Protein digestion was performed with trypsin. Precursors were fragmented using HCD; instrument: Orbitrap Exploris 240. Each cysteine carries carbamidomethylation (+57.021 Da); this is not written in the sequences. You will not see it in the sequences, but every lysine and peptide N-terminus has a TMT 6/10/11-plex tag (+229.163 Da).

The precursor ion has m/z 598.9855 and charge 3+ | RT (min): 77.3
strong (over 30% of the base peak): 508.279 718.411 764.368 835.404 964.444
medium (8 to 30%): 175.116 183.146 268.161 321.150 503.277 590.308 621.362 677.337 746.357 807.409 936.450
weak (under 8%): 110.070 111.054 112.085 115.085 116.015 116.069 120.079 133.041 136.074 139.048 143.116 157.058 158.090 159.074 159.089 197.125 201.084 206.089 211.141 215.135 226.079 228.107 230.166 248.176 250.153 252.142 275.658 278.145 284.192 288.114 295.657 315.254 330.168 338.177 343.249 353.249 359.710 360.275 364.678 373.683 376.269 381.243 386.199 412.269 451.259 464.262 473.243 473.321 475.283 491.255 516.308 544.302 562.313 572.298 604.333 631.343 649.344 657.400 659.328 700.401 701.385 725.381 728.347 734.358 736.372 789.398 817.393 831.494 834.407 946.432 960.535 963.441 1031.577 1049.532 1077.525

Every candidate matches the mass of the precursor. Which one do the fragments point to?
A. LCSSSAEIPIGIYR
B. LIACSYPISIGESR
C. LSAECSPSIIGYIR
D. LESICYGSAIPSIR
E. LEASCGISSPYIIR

(A)
Tally of matched b and y ions: 18 for A, 2 for B, 5 for C, 2 for D and 2 for E.

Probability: 99%
What each peak is: 112.085: Imm-R-NH3, 133.041: Imm-C(cam), 136.074: Imm-Y, 158.090: y1-NH3, 159.074: internal SA, 175.116: y1, 183.146: internal IP-CO, 201.084: internal AE, 211.141: internal IP, 230.166: intact tag, 268.161: internal PIG, 284.192: internal IGI, 288.114: internal SAE, 315.254: a1, 321.150: y2-NH3, 338.177: y2, 343.249: b1, 359.710: y6²⁺, 381.243: internal IPIG, 451.259: y3, 475.283: a2, 491.255: y4-NH3, 503.277: b2, 508.279: y4, 544.302: internal PIGIY, 562.313: a3, 572.298: b3-H2O, 590.308: b3, 604.333: y5-NH3, 621.362: y5, 649.344: a4, 659.328: b4-H2O, 677.337: b4, 701.385: y6-NH3, 718.411: y6, 736.372: a5, 746.357: b5-H2O, 764.368: b5, 807.409: a6, 817.393: b6-H2O, 831.494: y7, 835.404: b6, 936.450: a7, 946.432: b7-H2O, 960.535: y8, 964.444: b7, 1031.577: y9, 1049.532: a8, 1077.525: b8